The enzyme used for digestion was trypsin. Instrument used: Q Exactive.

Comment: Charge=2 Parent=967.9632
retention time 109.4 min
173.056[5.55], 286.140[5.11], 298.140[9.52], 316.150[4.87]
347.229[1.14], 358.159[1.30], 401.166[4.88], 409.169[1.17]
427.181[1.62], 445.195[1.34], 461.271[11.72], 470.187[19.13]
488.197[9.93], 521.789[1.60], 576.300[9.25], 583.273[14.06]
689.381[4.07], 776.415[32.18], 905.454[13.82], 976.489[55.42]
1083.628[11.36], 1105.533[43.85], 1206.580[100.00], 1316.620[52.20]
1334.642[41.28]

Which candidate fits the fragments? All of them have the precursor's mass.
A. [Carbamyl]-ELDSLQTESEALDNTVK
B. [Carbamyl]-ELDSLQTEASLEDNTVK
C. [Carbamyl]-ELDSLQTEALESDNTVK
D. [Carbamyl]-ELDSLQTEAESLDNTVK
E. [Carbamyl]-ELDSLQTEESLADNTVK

The answer is D.

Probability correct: 90%
Fragment ions:
ion	m/z
b1	173.056
b2	286.140
int LDS-H2O	298.140
int LDS	316.150
y3	347.229
b3	401.166
int ESLD	445.195
y4	461.271
b4-H2O	470.187
b4	488.197
y5	576.300
b5-H2O	583.273
y6	689.381
y7	776.415
y8	905.454
y9	976.489
y10	1105.533
y11	1206.580
y12-H2O	1316.620
y12	1334.642